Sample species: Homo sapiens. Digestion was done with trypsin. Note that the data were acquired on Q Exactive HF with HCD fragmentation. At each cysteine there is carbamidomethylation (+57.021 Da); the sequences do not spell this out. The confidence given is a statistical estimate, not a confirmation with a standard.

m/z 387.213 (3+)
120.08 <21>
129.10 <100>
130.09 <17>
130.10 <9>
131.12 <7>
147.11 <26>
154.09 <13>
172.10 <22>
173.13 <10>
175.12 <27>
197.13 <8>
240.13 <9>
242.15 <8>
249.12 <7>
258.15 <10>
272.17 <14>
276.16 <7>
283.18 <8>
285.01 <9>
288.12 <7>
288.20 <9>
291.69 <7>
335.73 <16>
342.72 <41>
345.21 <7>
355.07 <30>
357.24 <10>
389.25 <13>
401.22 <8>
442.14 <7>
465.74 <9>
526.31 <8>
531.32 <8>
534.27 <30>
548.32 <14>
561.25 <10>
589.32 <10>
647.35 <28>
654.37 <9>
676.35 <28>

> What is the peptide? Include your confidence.
TKFEQHTIR
Certainty: confident, 99%

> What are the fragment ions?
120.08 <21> [imm(F)]
129.10 <100> [?]
130.09 <17> [?]
130.10 <9> [?]
131.12 <7> [?]
147.11 <26> [?]
154.09 <13> [?]
172.10 <22> [?]
173.13 <10> [?]
175.12 <27> [y1]
197.13 <8> [?]
240.13 <9> [?]
242.15 <8> [?]
249.12 <7> [?]
258.15 <10> [?]
272.17 <14> [?]
276.16 <7> [?]
283.18 <8> [?]
285.01 <9> [?]
288.12 <7> [?]
288.20 <9> [y2]
291.69 <7> [?]
335.73 <16> [?]
342.72 <41> [?]
345.21 <7> [?]
355.07 <30> [?]
357.24 <10> [?]
389.25 <13> [y3]
401.22 <8> [?]
442.14 <7> [?]
465.74 <9> [y7++]
526.31 <8> [y4]
531.32 <8> [?]
534.27 <30> [?]
548.32 <14> [?]
561.25 <10> [?]
589.32 <10> [?]
647.35 <28> [?]
654.37 <9> [y5]
676.35 <28> [?]

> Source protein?
Mitofusin-1 (MFN1, Q8IWA4), residues 335 to 343.

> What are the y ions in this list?
y1, y2, y3, y4, y5 and y7.

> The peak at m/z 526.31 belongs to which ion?
What appears at m/z 526.31 is y4, namely the last 4 residues (HTIR), charge 1+.